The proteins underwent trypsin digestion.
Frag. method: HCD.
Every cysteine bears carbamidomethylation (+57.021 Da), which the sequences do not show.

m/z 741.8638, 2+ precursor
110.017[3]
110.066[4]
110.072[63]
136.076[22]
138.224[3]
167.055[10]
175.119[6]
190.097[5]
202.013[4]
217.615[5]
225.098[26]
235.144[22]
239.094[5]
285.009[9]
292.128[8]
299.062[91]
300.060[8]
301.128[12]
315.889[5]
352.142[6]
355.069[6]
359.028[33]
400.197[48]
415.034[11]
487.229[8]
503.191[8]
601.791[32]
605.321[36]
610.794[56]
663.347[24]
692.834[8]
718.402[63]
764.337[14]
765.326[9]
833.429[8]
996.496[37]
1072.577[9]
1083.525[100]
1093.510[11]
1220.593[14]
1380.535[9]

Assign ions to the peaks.
y1 at 175.119, y4 at 605.321, y5 at 718.402, y6 at 833.429, y7 at 996.496, y8 at 1083.525, y9 at 1220.593, y9^2 at 610.794, b3 at 400.197, b4 at 487.229, b6 at 765.326, y9-H2O^2 at 601.791, a2 at 235.144, int HS at 225.098, int YH at 301.128, int HSYD at 503.191, imm. H at 110.072, imm. Y at 136.076

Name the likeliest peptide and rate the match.
- VYHSYDLPWFR - firm, 99%

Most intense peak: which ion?
m/z 1083.525 is due to y8, that is, the last 8 residues (SYDLPWFR), charge 1+.

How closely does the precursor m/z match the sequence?
m/z calculated: 741.8619. Resulting error: +2.6 ppm.

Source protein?
Phosphatidate cytidylyltransferase 1 (CDS1, Q92903), residues 133 to 143; number of other genes with the same peptide: 1.

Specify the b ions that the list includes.
b3, b4 and b6.